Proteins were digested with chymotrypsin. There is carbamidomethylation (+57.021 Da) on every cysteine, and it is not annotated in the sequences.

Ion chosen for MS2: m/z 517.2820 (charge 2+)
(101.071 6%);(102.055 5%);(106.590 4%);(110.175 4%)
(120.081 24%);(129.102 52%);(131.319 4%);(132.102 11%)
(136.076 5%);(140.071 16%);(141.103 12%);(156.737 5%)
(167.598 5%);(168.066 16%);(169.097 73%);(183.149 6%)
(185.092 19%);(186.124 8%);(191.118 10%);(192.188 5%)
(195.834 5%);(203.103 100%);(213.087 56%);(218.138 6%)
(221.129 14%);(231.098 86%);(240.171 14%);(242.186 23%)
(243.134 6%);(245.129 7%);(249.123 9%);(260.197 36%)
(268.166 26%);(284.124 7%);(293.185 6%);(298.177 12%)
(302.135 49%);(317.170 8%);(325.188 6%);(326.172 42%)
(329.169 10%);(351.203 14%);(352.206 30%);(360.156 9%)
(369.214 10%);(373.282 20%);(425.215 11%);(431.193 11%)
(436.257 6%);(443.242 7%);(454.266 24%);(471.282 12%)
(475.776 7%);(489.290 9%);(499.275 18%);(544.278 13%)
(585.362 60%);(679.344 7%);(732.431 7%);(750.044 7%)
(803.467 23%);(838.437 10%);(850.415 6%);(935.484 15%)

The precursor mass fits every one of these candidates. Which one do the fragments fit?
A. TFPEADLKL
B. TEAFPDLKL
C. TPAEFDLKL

B = TEAFPDLKL. In terms of matched b and y ions, the counts are 4 for A, 9 for B and 3 for C.

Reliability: 99%
Assigned peaks: y1+ (132.102) | y2+ (260.197) | y3+ (373.282) | y5+ (585.362) | y5++ (293.185) | y6+ (732.431) | y7+ (803.467) | b2+ (231.098) | b3+ (302.135) | y2-H2O+ (242.186) | y4-NH3+ (471.282) | b2-H2O+ (213.087) | b3-H2O+ (284.124) | b4-H2O+ (431.193) | a2+ (203.103) | int FP (245.129) | int PDL (326.172) | int FPD (360.156) | int PDLK (454.266) | E immonium (102.055) | F immonium (120.081)